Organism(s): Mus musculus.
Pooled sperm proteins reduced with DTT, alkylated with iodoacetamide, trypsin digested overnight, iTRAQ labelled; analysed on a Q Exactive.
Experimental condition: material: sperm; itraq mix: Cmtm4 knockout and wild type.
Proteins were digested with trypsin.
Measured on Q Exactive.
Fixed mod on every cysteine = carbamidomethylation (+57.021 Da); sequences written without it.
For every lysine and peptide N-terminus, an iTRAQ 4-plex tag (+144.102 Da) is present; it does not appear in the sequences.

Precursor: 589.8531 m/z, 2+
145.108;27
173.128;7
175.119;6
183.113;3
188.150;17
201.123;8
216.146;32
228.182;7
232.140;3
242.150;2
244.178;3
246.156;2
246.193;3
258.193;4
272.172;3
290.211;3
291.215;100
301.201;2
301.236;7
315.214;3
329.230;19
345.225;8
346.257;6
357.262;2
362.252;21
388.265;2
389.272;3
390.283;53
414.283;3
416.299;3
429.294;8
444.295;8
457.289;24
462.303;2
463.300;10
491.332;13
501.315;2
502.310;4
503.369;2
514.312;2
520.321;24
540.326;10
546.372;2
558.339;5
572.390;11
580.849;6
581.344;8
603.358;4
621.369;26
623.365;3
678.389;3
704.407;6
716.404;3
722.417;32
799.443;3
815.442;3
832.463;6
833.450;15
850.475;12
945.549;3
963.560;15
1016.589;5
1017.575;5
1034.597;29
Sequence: ALQTTGTAK
Assignment confidence: high
PTMs: only the fixed ones | Chemical formula: C45[13C]6H91N13[15N]2O16 | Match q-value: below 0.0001 | From protein: Nuclear pore complex protein Nup98-Nup96 (Nup98, Q6PFD9) | Location: 564-572 | Protein's organism: Mus musculus
Matched peaks:
- y1, 291.215
- b1, 216.146
- y6, 722.417
- intact tag, 145.108
- y5, 621.369
- b3, 457.289
- y4, 520.321
- y2, 362.252
- b2, 329.230
- a1, 188.150
- y8, 963.560
- y7-NH3, 833.450
- y7, 850.475
- y3, 463.300
- b4-H2O, 540.326
- y2-NH3, 345.225
- a3, 429.294
- prec-NH3++, 581.344
- a2, 301.236
- y6-H2O, 704.407
- prec-H2O++, 580.849
- y7-H2O, 832.463
- b4, 558.339
- y5-H2O, 603.358
- y4-H2O, 502.310
- y8-H2O, 945.549
- b7-H2O, 799.443
- b6, 716.404
- int(LQ), 242.150